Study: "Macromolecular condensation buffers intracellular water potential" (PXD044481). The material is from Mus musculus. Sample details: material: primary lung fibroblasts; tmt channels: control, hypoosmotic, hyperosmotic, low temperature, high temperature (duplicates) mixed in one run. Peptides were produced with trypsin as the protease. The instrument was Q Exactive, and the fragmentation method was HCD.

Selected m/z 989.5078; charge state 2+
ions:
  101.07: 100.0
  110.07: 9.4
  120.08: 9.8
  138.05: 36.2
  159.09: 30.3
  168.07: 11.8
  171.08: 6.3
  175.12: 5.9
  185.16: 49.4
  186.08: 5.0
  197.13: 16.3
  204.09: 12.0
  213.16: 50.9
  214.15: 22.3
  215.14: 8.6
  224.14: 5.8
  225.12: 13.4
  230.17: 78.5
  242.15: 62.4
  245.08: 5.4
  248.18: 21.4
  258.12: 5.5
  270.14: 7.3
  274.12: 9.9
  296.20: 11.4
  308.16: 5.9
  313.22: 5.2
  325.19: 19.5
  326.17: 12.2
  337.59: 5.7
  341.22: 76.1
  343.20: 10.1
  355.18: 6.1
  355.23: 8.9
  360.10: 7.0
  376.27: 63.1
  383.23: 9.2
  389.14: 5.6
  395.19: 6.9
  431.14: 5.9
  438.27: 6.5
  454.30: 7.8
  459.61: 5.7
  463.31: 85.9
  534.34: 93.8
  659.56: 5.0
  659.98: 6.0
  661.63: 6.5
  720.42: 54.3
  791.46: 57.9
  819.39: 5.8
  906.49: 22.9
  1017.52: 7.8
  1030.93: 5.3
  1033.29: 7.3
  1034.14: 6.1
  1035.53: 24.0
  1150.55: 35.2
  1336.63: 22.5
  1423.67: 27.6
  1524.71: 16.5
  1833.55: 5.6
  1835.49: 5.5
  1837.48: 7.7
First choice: VLQLTSWDEDAWASK(tmt), probability 99%
Monoisotopic mass: 1977.0046 Da | Mass error: -1.8 ppm | Intensity explained: 80% | Backbone bonds with an ion: 13 of 14 | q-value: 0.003 | Protein: Vinculin (Vcl, Q64727) | Residues the ladder does not order: V1-L2
Annotated peaks: 376.27: y1, 463.31: y2, 534.34: y3, 720.42: y4, 791.46: y5, 906.49: y6, 1035.53: y7, 1150.55: y8, 1336.63: y9, 1423.67: y10, 1524.71: y11, 213.16: b2, 341.22: b3, 454.30: b4, 1017.52: y7-H2O, 185.16: a2, 313.22: a3, 197.13: internal LT-H2O, 214.15: internal LQ-CO, 215.14: internal LT, 242.15: internal LQ, 245.08: internal DE, 258.12: internal AW, 274.12: internal SW, 325.19: internal QLT-H2O, 343.20: internal QLT, 355.23: internal LQL, 360.10: internal DED, 389.14: internal SWD, 101.07: Q immonium, 159.09: W immonium, 230.17: whole tag